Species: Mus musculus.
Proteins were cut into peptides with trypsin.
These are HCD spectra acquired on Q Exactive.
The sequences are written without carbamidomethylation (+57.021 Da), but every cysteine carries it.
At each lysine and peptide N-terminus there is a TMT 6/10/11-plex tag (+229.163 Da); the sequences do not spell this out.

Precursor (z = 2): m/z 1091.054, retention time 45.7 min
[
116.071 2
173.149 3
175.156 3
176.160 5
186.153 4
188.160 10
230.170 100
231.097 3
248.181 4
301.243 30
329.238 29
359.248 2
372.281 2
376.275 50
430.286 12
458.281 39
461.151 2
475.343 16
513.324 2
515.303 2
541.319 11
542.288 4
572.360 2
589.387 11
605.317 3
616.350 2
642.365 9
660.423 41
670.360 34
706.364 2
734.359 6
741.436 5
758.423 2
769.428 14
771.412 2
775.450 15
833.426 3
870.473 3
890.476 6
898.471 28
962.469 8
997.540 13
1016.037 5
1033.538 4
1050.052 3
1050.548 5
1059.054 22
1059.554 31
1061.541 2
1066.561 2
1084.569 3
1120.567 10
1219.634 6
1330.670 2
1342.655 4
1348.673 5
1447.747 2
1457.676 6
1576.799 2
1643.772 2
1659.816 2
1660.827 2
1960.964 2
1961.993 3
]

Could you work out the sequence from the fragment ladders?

Precursor at m/z 1091.054 and 2+, hence neutral mass 2180.093 Da.

Here is the y series, read from the C-terminus and starting from water plus a proton (19.018):
y1 376.275: +357.257 = K(+229.16)
y2 475.343: +99.068 = V
y3 589.387: +114.044 = N
y4 660.423: +71.036 = A
y5 775.450: +115.027 = D
y6 890.476: +115.026 = D
y7 1033.538: +143.062 = E(+14.02)
y8 1120.567: +87.029 = S
y9 1219.634: +99.067 = V
y10 1348.673: +129.039 = E
y11 1447.747: +99.074 = V
y12 1576.799: +129.052 = E
Mass difference, last y ion to MH+: 604.30 = residues left unassigned

The b-ion series, read from the N-terminus, with a start of 1.007 (one proton):
b1 329.238: +328.231 = V with the terminal +229.16
b2 458.281: +129.043 = E
b3 605.317: +147.036 = M(+15.99)
b4 734.359: +129.042 = E
b5 833.426: +99.067 = V
b6 962.469: +129.043 = E
b7 1061.541: +99.072 = V

It matches VEM[+15.9949]EVEVSE[+14.0157]DDANVK, which is 2180.092 Da by calculation.

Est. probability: 90%
Ion assignments: 230.17 is whole tag; 376.28 is y(1); 660.42 is y(4); 458.28 is b(2); 670.36 is b(4)-CH4SO; 1059.55 is p-CH4SO²⁺ isotope; 301.24 is a(1); 329.24 is b(1); 898.47 is b(6)-CH4SO; 1059.05 is p-CH4SO²⁺; 475.34 is y(2); 775.45 is y(5); 769.43 is b(5)-CH4SO; 997.54 is b(7)-CH4SO; 430.29 is a(2); 589.39 is y(3); 541.32 is b(3)-CH4SO; 1120.57 is y(8); 962.47 is b(6); 1457.68 is b(11)-CH4SO; 734.36 is b(4); 1219.63 is y(9); 890.48 is y(6); 1348.67 is y(10); 1342.66 is b(10)-CH4SO; 1033.54 is y(7); 1084.57 is b(8)-CH4SO; 605.32 is b(3); 833.43 is b(5); 231.10 is int SE[+14.0157]; 1061.54 is b(7); 1660.83 is y(13)-CH4SO isotope; 1576.80 is y(12); 1447.75 is y(11); 359.25 is y(1)-NH3; 572.36 is y(3)-NH3; 1330.67 is y(10)-H2O; 706.36 is a(4); 758.42 is y(5)-NH3; 1659.82 is y(13)-CH4SO; 461.15 is int SE[+14.0157]DD